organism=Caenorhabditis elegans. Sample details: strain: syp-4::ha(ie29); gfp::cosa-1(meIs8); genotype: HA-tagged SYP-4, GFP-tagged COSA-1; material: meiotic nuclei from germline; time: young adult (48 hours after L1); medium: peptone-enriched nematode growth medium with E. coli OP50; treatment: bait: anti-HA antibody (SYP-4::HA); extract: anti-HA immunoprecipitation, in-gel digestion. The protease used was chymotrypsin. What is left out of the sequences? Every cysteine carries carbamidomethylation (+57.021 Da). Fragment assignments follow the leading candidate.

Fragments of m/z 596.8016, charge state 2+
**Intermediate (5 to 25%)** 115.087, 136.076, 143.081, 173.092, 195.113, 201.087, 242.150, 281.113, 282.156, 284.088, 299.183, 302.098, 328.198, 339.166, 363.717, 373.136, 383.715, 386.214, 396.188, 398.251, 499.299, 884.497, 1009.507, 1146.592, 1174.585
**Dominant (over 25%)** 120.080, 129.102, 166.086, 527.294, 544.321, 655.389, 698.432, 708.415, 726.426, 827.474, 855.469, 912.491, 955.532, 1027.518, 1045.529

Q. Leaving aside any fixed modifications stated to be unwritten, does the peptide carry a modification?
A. No modification to report.

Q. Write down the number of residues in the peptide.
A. 11 amino acid residues.

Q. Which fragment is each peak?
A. {"y(1)": 166.09, "y(2)": 281.11, "b(2)": 143.08, "b(3)": 299.18, "b(4)": 398.25, "b(5)": 527.29, "b(6)": 655.39, "b(6)++": 328.20, "b(7)": 726.43, "b(7)++": 363.72, "b(8)": 855.47, "b(9)": 912.49, "b(10)": 1027.52, "b(3)-NH3": 282.16, "b(7)-H2O": 708.42, "b(10)-H2O": 1009.51, "a(2)": 115.09, "a(5)": 499.30, "a(7)": 698.43, "a(8)": 827.47, "a(9)": 884.50, "AE-CO internal": 173.09, "AE internal": 201.09, "EGD-H2O internal": 284.09, "EGD internal": 302.10, "AEGD internal": 373.14, "imm. F": 120.08}

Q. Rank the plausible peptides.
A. AARVEKAEGDF
Confidence: almost certain